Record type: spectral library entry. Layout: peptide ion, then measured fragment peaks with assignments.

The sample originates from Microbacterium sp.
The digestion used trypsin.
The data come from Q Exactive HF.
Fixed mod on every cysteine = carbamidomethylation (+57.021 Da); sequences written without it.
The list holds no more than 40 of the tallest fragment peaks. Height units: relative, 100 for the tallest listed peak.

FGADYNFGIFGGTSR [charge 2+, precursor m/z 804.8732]
1) 136.076 | 100.0 (Imm-Y)
2) 237.123 | 90.7
3) 265.118 | 62.1
4) 120.081 | 58.6 (Imm-F)
5) 246.155 | 45.4
6) 794.412 | 43.6 (y8)
7) 336.156 | 40.6
8) 183.149 | 38.2
9) 211.144 | 36.0
10) 217.137 | 35.4
11) 942.484 | 29.1
12) 624.309 | 29.1 (y6)
13) 205.097 | 25.7 (b2)
14) 175.119 | 25.6 (y1)
15) 1056.530 | 22.8
16) 477.242 | 19.7 (y5)
17) 159.092 | 19.4
18) 374.207 | 17.8
19) 629.378 | 16.8
20) 1055.526 | 14.8 (y10)
21) 941.482 | 14.8 (y9)
22) 129.102 | 14.2
23) 907.495 | 14.2
24) 1219.598 | 13.4
25) 172.115 | 12.9
26) 391.158 | 7.7 (b4)
27) 1114.463 | 7.6
28) 1141.583 | 7.2
29) 213.160 | 6.5
30) 195.087 | 6.5
31) 801.390 | 6.4
32) 1039.504 | 6.4
33) 487.261 | 6.3
34) 147.113 | 6.2
35) 159.077 | 6.1
36) 131.118 | 6.0
37) 235.144 | 5.9
38) 1334.603 | 5.9
39) 185.165 | 5.8
40) 169.097 | 5.8
Estimated confidence: confident

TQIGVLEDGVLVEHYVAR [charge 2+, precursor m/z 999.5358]
1) 230.113 | 100.0 (b2)
2) 1499.781 | 73.1 (y13)
3) 1142.631 | 54.9 (y10)
4) 1386.698 | 54.8 (y12)
5) 1257.655 | 41.4 (y11)
6) 1655.875 | 39.6 (y15)
7) 986.539 | 33.7 (y8)
8) 774.388 | 23.7 (y6)
9) 645.347 | 21.1 (y5)
10) 873.459 | 18.3 (y7)
11) 400.220 | 17.7 (b4)
12) 1768.976 | 15.5
13) 343.197 | 14.9 (b3)
14) 270.181 | 13.1 (int. IGV)
15) 195.076 | 12.6
16) 499.289 | 12.2 (b5)
17) 175.118 | 11.2 (y1)
18) 1598.851 | 11.2 (y14)
19) 508.287 | 11.0 (y4)
20) 481.275 | 9.2 (b5-H2O)
21) 1085.612 | 8.5 (y9)
22) 353.220 | 8.4
23) 471.294 | 8.1 (a5)
24) 246.155 | 8.0 (y2)
25) 345.223 | 6.5 (y3)
26) 482.258 | 6.1 (b5-NH3)
27) 212.103 | 5.9 (b2-H2O)
28) 1368.680 | 5.7 (y12-H2O)
29) 594.358 | 5.5 (b6-H2O)
30) 383.192 | 5.2 (b4-NH3)
31) 381.211 | 4.5
32) 254.150 | 2.9
33) 612.368 | 2.8 (b6)
34) 464.249 | 2.7
35) 327.164 | 2.7
36) 325.186 | 2.7 (b3-H2O)
37) 627.333 | 2.7
38) 1481.760 | 2.7 (y13-H2O)
39) 225.159 | 2.6
40) 514.249 | 2.6
Estimated confidence: confident

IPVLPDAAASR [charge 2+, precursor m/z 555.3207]
1) 86.097 | 100.0 (Imm-L/I)
2) 687.342 | 92.6 (y7)
3) 197.129 | 59.1 (int. PV)
4) 310.213 | 50.5 (b3)
5) 800.427 | 39.8 (y8)
6) 110.072 | 35.7
7) 211.144 | 33.5 (b2)
8) 169.133 | 32.0 (int. PV-CO)
9) 129.103 | 26.2
10) 475.262 | 24.7 (y5)
11) 899.498 | 23.5 (y9)
12) 175.119 | 22.3 (y1)
13) 84.081 | 22.0
14) 183.149 | 20.4 (a2)
15) 136.076 | 12.0
16) 272.172 | 11.1
17) 996.543 | 10.4 (y10)
18) 395.302 | 9.6 (a4)
19) 147.113 | 5.8
20) 423.298 | 5.4 (b4)
21) 120.081 | 5.3
22) 173.128 | 5.3
23) 601.294 | 4.9
24) 302.485 | 4.8
25) 286.152 | 4.3
26) 590.291 | 4.1 (y6)
27) 785.465 | 3.7
28) 131.082 | 3.6 (int. AS-CO)
29) 84.045 | 3.5
30) 159.077 | 3.2 (int. AS)
31) 227.102 | 3.2
32) 185.165 | 3.1
33) 418.267 | 3.1
34) 530.259 | 3.1
35) 266.249 | 3.0
36) 155.117 | 3.0
37) 130.087 | 3.0
38) 140.037 | 2.9
39) 104.053 | 2.8
Estimated confidence: confident

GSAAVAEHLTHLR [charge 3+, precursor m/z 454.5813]
1) 198.087 | 100.0 (b3-H2O)
2) 110.072 | 75.9 (Imm-H)
3) 117.066 | 68.2 (a2)
4) 526.310 | 66.5 (y4)
5) 639.395 | 64.4 (y5)
6) 145.061 | 57.7 (b2)
7) 143.118 | 54.4 (int. AV-CO)
8) 99.056 | 53.8
9) 776.454 | 44.5 (y6)
10) 171.113 | 42.9 (int. AV)
11) 175.119 | 42.0 (y1)
12) 425.260 | 39.3 (y3)
13) 115.087 | 32.1 (int. AA-CO)
14) 131.082 | 30.2 (int. SA-CO)
15) 216.099 | 30.1 (b3)
16) 143.082 | 30.0 (int. AA)
17) 976.541 | 28.6 (y8)
18) 153.066 | 26.2
19) 905.496 | 23.7 (y7)
20) 242.150 | 22.5 (int. AAV)
21) 127.050 | 22.1 (b2-H2O)
22) 338.145 | 20.1 (int. AEH)
23) 159.077 | 19.4 (int. SA)
24) 287.135 | 19.2 (b4)
25) 267.108 | 16.2 (int. EH)
26) 288.202 | 15.5 (y2)
27) 197.129 | 15.1
28) 251.151 | 13.7 (int. HL)
29) 129.102 | 13.1
30) 185.164 | 12.9
31) 170.093 | 12.2
32) 436.276 | 11.3
33) 355.220 | 9.8
34) 249.099 | 7.1 (int. EH-H2O)
35) 201.088 | 7.0 (int. AE)
36) 338.187 | 6.8
37) 388.729 | 6.6 (y6^2)
38) 259.140 | 6.3 (a4)
39) 488.769 | 6.1 (y8^2)
40) 223.156 | 5.7 (int. HL-CO)
Estimated confidence: confident